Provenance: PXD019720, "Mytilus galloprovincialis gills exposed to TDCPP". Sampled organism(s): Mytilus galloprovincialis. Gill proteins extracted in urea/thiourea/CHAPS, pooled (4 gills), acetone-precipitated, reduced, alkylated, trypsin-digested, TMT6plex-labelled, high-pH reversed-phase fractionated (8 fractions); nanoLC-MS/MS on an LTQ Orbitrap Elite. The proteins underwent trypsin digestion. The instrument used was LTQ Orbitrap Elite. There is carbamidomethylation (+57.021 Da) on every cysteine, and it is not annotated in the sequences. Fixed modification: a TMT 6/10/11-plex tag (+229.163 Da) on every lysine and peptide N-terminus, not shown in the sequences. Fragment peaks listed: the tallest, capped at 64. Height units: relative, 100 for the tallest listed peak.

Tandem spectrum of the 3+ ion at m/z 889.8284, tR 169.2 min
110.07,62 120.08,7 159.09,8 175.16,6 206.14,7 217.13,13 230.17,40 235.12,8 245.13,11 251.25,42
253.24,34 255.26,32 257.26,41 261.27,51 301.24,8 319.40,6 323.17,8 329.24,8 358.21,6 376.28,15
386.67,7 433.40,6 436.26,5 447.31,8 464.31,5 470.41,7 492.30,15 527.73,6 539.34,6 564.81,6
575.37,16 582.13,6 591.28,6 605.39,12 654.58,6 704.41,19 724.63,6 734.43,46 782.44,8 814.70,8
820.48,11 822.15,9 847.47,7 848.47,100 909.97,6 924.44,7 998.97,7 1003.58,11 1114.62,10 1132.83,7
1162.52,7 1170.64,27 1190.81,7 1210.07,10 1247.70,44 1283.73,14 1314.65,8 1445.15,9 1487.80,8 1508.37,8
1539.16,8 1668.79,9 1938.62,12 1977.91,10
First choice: VYLENPPAGIHPFIWEQAK
Estimated confidence: 0.99
Next best: none
Theoretical neutral mass: 2666.4626 Da
Error: +0.3 ppm
Matched intensity: 54%
Backbone bonds with an ion: 13 of 18
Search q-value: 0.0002
From protein: Nuclear pore complex protein Nup54 (MGAL_10B042612, A0A8B6C2Y8)
Position in protein: 326-344
Neutral mass: 2666.463 Da
Stretches of unproven order: P6-G9, P12-F13, I14-W15
Ion assignments:
m/z 110.07: imm(H)
m/z 120.08: imm(F)
m/z 159.09: imm(W)
m/z 217.13: internal PF-CO
m/z 230.17: intact tag
m/z 235.12: internal HP
m/z 245.13: internal PF
m/z 301.24: a(1)
m/z 323.17: internal PPAG
m/z 329.24: b(1)
m/z 358.21: internal PFI
m/z 376.28: y(1)
m/z 436.26: internal PPAGI
m/z 447.31: y(2)
m/z 464.31: a(2)
m/z 492.30: b(2)
m/z 575.37: y(3)
m/z 605.39: b(3)
m/z 704.41: y(4)
m/z 734.43: b(4)
m/z 820.48: a(5)
m/z 848.47: b(5)
m/z 1003.58: y(6)
m/z 1170.64: b(9)
m/z 1247.70: y(8)
m/z 1283.73: b(10)